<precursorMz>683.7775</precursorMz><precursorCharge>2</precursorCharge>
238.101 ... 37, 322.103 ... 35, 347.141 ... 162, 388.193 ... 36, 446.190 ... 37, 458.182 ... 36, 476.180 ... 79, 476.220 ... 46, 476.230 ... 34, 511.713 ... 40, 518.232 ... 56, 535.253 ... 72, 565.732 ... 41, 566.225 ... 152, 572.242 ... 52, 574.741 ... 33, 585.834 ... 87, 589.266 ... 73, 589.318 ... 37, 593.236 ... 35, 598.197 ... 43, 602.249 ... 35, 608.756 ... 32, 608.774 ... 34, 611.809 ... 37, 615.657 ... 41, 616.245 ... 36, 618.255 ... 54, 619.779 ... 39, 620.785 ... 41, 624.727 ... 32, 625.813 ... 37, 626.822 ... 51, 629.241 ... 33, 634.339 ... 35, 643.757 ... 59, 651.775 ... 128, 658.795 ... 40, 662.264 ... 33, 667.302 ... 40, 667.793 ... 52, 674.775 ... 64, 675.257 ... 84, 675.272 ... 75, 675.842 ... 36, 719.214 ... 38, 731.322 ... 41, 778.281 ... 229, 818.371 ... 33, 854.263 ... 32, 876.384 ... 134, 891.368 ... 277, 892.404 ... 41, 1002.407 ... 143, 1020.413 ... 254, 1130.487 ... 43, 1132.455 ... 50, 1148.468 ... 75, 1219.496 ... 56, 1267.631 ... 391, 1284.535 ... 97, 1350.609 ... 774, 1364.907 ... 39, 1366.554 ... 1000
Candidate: M(+15.99)AQELY(+79.97)MEQK
Probability: 99%
Next best: none
Molecular formula: C54H88N13O22PS2
Theoretical neutral mass: 1365.5346 Da
Error: +4.3 ppm
Intensity explained: 35%
Bonds covered: 6 of 9
Protein: Eukaryotic translation initiation factor 3 subunit B (EIF3B, P55884)
Residues: 763-772
Species: Homo sapiens
Order not shown by the fragments: M7-K10
Peak assignments:
238.101 ... 37 (unassigned), 322.103 ... 35 (unassigned), 347.141 ... 162 (b3), 388.193 ... 36 (unassigned), 446.190 ... 37 (y6²⁺), 458.182 ... 36 (unassigned), 476.180 ... 79 (b4), 476.220 ... 46 (unassigned), 476.230 ... 34 (unassigned), 511.713 ... 40 (unassigned), 518.232 ... 56 (y4-NH3), 535.253 ... 72 (y4), 565.732 ... 41 (y8-H2O²⁺), 566.225 ... 152 (y8-NH3²⁺), 572.242 ... 52 (b5-NH3), 574.741 ... 33 (y8²⁺), 585.834 ... 87 (unassigned), 589.266 ... 73 (b5), 589.318 ... 37 (unassigned), 593.236 ... 35 (unassigned), 598.197 ... 43 (unassigned), 602.249 ... 35 (unassigned), 608.756 ... 32 (unassigned), 608.774 ... 34 (unassigned), 611.809 ... 37 (unassigned), 615.657 ... 41 (unassigned), 616.245 ... 36 (unassigned), 618.255 ... 54 (unassigned), 619.779 ... 39 (unassigned), 620.785 ... 41 (unassigned), 624.727 ... 32 (unassigned), 625.813 ... 37 (unassigned), 626.822 ... 51 (unassigned), 629.241 ... 33 (unassigned), 634.339 ... 35 (unassigned), 643.757 ... 59 (unassigned), 651.775 ... 128 (p-CH4SO²⁺), 658.795 ... 40 (unassigned), 662.264 ... 33 (unassigned), 667.302 ... 40 (unassigned), 667.793 ... 52 (unassigned), 674.775 ... 64 (p-H2O²⁺), 675.257 ... 84 (p-NH3²⁺), 675.272 ... 75 (p-H2O²⁺ iso1), 675.842 ... 36 (unassigned), 719.214 ... 38 (unassigned), 731.322 ... 41 (unassigned), 778.281 ... 229 (y5), 818.371 ... 33 (unassigned), 854.263 ... 32 (unassigned), 876.384 ... 134 (unassigned), 891.368 ... 277 (y6), 892.404 ... 41 (unassigned), 1002.407 ... 143 (y7-H2O), 1020.413 ... 254 (y7), 1130.487 ... 43 (unassigned), 1132.455 ... 50 (unassigned), 1148.468 ... 75 (y8), 1219.496 ... 56 (y9), 1267.631 ... 391 (unassigned), 1284.535 ... 97 (unassigned), 1350.609 ... 774 (unassigned), 1364.907 ... 39 (unassigned), 1366.554 ... 1000 (unassigned)

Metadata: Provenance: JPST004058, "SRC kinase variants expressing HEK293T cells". The specimen is from Homo sapiens. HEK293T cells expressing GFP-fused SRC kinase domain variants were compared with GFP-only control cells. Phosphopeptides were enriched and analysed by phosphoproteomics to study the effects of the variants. Recorded for this sample: strain: HEK293T; material: cell lysate; extract: TiO2 phosphopeptide enrichment. The enzyme used for digestion was trypsin.